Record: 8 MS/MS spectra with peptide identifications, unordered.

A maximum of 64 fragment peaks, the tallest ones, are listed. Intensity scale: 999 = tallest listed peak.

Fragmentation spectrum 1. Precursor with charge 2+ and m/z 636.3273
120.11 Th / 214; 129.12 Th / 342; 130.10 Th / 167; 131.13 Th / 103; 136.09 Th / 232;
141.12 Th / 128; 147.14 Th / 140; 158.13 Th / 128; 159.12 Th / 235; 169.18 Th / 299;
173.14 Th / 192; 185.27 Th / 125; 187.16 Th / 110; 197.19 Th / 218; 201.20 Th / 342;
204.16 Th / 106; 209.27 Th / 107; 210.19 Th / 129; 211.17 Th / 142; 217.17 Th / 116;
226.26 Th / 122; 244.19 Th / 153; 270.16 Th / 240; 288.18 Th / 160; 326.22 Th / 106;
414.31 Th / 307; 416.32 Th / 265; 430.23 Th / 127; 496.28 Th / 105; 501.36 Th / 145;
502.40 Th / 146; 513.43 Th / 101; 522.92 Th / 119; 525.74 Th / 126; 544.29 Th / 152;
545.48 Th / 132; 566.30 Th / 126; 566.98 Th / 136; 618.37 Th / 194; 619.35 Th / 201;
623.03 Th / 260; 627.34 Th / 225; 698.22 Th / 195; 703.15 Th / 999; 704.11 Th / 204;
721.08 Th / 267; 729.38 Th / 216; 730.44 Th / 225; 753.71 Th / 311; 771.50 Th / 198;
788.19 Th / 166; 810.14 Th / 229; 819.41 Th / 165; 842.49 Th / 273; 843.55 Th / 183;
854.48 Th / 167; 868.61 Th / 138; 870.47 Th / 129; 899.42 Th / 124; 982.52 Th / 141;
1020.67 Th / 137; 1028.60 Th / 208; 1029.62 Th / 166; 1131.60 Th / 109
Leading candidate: DKWLC[+125.0477]PLSGK [strong, 90%]
Interpreted peaks:
m/z 129.12: y1-18
m/z 147.14: y1
m/z 159.12: W immonium
m/z 187.16: y2-17
m/z 204.16: y2
m/z 226.26: b2-18
m/z 244.19: b2
m/z 430.23: b3
m/z 501.36: y5
m/z 627.34: parent-18^2
m/z 729.38: y6
m/z 771.50: b5
m/z 842.49: y7
m/z 843.55: y7+i
m/z 868.61: b6
m/z 1028.60: y8
m/z 1029.62: y8+i

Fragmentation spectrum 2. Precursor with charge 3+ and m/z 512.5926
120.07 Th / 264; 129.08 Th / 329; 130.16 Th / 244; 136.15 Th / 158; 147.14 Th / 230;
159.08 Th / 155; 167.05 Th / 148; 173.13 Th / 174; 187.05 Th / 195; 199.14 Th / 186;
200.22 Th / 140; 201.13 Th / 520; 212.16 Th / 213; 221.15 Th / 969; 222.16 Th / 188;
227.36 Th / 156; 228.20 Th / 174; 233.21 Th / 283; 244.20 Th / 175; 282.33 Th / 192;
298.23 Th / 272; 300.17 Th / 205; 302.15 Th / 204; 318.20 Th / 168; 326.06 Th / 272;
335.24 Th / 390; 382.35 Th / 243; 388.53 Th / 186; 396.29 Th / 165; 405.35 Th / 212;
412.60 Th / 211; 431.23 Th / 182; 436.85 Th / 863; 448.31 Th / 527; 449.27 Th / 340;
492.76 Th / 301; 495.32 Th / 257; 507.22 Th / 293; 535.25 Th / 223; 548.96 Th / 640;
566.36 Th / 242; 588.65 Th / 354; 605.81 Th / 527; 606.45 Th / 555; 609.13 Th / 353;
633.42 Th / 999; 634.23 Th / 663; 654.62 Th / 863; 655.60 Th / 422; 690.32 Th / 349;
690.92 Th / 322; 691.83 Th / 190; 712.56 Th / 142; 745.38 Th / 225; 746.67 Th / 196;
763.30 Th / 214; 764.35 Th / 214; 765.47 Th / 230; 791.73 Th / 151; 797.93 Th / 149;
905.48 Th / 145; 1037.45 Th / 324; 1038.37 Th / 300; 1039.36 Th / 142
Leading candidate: C[+125.0477]PNLTHLNLSGNK [strong, 90%]
Interpreted peaks:
m/z 129.08: y1-18
m/z 147.14: y1
m/z 201.13: a1
m/z 244.20: y2-17
m/z 298.23: a2
m/z 300.17: y3-18
m/z 318.20: y3
m/z 326.06: b2
m/z 396.29: b6^2
m/z 405.35: y4
m/z 436.85: y12^3
m/z 492.76: y9^2
m/z 535.25: b4-18
m/z 548.96: y10^2
m/z 566.36: b9^2
m/z 605.81: y11^2
m/z 654.62: y12^2
m/z 745.38: y7

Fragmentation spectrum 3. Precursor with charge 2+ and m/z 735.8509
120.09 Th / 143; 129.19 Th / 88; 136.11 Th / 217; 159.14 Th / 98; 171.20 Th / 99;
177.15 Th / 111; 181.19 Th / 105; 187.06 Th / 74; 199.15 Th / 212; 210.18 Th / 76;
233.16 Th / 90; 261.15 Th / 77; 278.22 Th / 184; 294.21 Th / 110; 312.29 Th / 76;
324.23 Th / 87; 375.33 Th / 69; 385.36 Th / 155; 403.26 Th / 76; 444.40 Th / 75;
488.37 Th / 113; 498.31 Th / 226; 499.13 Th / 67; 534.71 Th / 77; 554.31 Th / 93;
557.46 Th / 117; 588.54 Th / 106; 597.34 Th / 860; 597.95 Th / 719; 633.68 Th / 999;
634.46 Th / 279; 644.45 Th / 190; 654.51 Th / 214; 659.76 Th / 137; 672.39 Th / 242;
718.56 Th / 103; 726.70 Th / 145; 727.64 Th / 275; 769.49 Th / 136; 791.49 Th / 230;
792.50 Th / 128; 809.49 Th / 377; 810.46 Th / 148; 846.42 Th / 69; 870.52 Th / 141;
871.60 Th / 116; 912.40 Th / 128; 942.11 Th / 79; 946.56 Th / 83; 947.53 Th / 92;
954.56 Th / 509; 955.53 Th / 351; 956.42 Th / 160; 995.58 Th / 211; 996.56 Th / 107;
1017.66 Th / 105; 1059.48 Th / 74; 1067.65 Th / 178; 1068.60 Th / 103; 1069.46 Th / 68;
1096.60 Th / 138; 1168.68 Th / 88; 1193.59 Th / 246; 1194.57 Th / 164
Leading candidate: YNPTWHC[+125.0477]IVGR [strong, 90%]
Interpreted peaks:
m/z 159.14: W immonium
m/z 261.15: b2-17
m/z 278.22: b2
m/z 375.33: b3
m/z 444.40: y4
m/z 498.31: y7^2
m/z 597.34: y9^2
m/z 644.45: b5-18
m/z 654.51: y10^2
m/z 672.39: y5
m/z 791.49: y6-18
m/z 809.49: y6
m/z 810.46: y6+i
m/z 995.58: y7
m/z 996.56: y7+i
m/z 1096.60: y8
m/z 1193.59: y9
m/z 1194.57: y9+i

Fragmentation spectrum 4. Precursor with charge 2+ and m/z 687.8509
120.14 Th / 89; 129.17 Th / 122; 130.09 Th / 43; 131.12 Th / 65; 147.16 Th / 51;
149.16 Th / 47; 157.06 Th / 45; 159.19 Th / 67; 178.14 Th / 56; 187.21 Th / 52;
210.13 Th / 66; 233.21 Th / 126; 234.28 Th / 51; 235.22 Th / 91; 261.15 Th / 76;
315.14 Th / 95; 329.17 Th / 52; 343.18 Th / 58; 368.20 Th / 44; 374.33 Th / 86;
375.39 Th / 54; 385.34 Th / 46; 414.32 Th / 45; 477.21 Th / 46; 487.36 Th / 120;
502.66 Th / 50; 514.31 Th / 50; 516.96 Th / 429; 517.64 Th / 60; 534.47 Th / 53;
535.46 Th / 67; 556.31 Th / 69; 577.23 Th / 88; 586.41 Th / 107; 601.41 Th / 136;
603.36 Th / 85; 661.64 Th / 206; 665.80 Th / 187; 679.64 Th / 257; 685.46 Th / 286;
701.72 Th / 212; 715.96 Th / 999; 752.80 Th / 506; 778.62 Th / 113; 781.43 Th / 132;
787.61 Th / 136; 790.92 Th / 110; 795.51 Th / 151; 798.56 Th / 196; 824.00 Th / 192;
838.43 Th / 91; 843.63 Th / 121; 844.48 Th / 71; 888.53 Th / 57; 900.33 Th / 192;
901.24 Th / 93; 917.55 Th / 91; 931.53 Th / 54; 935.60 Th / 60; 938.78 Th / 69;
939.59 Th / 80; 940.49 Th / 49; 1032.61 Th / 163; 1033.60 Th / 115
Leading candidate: NC[+125.0477]PHIVVGTPGR [strong, 90%]
Interpreted peaks:
m/z 315.14: a2
m/z 329.17: y3
m/z 343.18: b2
m/z 487.36: y5
m/z 516.96: y10^2
m/z 577.23: b4
m/z 586.41: y6
m/z 685.46: y7
m/z 798.56: y8
m/z 888.53: b7
m/z 917.55: y9-18 or a8
m/z 935.60: y9
m/z 1032.61: y10
m/z 1033.60: y10+i

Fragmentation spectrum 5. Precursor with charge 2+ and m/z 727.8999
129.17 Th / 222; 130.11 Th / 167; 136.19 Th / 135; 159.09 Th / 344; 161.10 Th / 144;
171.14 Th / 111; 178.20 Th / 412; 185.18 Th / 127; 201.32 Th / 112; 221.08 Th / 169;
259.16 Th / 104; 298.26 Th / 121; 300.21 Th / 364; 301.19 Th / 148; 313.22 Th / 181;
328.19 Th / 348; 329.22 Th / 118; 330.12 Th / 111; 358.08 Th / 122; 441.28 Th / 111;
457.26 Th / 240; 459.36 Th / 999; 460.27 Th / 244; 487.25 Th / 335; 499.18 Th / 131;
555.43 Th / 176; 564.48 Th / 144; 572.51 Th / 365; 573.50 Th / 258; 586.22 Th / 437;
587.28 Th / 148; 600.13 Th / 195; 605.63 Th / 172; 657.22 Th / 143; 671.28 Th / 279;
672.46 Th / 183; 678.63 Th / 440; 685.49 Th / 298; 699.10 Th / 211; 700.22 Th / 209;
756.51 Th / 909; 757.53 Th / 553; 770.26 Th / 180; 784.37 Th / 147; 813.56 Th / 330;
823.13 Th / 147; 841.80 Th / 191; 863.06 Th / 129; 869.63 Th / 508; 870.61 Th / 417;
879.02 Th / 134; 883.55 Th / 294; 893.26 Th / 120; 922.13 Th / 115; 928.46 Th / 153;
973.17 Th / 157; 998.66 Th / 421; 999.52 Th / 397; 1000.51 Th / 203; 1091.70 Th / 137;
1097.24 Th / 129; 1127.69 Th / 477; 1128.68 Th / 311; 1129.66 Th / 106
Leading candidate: VC[+125.0477]EEIAIIPSKK [strong, 90%]
Interpreted peaks:
m/z 129.17: y1-18
m/z 300.21: a2
m/z 328.19: b2
m/z 441.28: y4-18
m/z 457.26: b3
m/z 459.36: y4
m/z 460.27: y4+i
m/z 555.43: y5-17 or y10-18^2
m/z 564.48: y10^2
m/z 572.51: y5
m/z 586.22: b4
m/z 587.28: b4+i
m/z 671.28: a5
m/z 678.63: y11^2
m/z 685.49: y6
m/z 756.51: y7
m/z 757.53: y7+i
m/z 770.26: b6
m/z 869.63: y8
m/z 883.55: b7
m/z 998.66: y9
m/z 1127.69: y10
m/z 1128.68: y10+i

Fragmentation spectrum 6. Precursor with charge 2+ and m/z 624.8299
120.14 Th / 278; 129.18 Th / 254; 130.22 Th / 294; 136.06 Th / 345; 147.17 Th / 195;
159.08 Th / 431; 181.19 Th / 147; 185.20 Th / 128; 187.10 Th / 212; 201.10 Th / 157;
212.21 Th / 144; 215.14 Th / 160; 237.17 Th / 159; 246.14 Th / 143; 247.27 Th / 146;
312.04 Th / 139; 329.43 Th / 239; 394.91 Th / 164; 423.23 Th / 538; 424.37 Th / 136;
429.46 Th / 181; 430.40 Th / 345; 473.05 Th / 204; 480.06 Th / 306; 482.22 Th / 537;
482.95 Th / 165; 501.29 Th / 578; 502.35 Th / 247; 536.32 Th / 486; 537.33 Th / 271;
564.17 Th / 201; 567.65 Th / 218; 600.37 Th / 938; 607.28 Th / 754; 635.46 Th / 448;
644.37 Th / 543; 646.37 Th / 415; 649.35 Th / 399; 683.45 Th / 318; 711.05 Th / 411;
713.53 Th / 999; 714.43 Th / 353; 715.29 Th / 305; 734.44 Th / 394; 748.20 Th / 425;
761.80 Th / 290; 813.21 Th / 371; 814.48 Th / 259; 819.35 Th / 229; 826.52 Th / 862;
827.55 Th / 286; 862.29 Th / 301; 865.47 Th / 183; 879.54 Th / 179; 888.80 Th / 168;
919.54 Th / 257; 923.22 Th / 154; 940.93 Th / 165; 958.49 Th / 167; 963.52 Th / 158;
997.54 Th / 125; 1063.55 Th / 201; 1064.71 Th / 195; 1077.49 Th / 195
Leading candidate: GC[+125.0477]HLLVATPGR [strong, 90%]
Interpreted peaks:
m/z 215.14: y2-17
m/z 329.43: y3
m/z 423.23: b3
m/z 424.37: b3+i
m/z 430.40: y4
m/z 482.22: y9^2
m/z 501.29: y5
m/z 502.35: y5+i
m/z 536.32: b4
m/z 600.37: y6
m/z 649.35: b5
m/z 713.53: y7
m/z 714.43: y7+i
m/z 819.35: b7
m/z 826.52: y8
m/z 827.55: y8+i
m/z 963.52: y9

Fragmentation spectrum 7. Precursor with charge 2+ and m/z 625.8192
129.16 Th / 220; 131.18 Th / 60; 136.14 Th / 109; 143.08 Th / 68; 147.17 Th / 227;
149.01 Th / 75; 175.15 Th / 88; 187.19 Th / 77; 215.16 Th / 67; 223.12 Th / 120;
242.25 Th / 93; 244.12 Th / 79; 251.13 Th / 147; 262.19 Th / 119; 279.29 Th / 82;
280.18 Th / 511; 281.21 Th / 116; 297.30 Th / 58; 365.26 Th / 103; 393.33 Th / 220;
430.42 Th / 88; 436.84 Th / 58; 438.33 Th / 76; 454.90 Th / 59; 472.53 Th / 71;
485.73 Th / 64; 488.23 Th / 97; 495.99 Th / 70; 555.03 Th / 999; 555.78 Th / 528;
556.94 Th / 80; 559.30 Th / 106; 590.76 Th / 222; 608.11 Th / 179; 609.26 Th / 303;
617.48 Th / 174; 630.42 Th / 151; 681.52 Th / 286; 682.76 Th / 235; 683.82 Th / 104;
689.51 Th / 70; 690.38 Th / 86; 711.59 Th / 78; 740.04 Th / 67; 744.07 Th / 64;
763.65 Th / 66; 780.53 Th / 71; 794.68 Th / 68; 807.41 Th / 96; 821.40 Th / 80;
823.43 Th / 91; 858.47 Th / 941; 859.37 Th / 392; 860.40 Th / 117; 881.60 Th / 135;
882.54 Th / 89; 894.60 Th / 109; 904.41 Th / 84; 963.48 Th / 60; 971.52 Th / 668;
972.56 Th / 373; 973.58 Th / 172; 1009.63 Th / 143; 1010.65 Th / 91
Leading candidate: AAHLC[+125.0477]AEAALR [strong, 90%]
Interpreted peaks:
m/z 143.08: b2
m/z 175.15: y1
m/z 262.19: b3-18
m/z 280.18: b3
m/z 365.26: a4
m/z 393.33: b4
m/z 430.42: y4
m/z 555.03: y9^2
m/z 559.30: y5
m/z 630.42: y6
m/z 821.40: b7
m/z 858.47: y7
m/z 859.37: y7+i
m/z 963.48: b9
m/z 971.52: y8
m/z 972.56: y8+i

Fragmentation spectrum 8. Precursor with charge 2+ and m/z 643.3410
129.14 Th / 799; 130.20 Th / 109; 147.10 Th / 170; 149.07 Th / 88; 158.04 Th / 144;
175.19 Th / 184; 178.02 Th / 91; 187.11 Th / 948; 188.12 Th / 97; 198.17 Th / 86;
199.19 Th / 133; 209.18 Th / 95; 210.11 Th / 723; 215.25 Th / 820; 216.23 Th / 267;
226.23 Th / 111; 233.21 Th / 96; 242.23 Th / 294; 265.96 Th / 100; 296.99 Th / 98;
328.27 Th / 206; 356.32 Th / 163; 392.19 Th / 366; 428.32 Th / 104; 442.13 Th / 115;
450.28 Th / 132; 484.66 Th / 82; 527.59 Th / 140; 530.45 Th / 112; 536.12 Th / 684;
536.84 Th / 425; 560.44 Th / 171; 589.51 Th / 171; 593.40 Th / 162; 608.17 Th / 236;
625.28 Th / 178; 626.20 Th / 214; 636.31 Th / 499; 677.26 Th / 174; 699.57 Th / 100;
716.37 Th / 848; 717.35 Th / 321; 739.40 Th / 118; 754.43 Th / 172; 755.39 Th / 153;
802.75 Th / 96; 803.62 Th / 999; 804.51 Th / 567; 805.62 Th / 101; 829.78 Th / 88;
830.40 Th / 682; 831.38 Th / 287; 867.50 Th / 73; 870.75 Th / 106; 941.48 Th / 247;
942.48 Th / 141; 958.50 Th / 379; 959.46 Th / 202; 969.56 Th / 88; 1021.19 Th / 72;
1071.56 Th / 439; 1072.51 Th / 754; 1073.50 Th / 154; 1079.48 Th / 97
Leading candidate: TIIQNPTDQQK [strong, 85%]
Formula: C54H92N16O20 | Order taken from the database: T1-I2, P6-Q10
Interpreted peaks:
m/z 129.14: y1-18
m/z 147.10: y1
m/z 187.11: a2
m/z 215.25: b2
m/z 328.27: b3
m/z 428.32: a4
m/z 716.37: y6
m/z 717.35: y6+i
m/z 830.40: y7
m/z 831.38: y7+i
m/z 941.48: y8-17
m/z 942.48: y8-17+i
m/z 958.50: y8
m/z 959.46: y8+i
m/z 1071.56: y9

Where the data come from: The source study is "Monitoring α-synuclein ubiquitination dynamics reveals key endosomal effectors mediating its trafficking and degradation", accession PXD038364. Taxonomy: Homo sapiens. Proteins were digested with trypsin. MS2 resolution: low (0.5 m/z tolerance).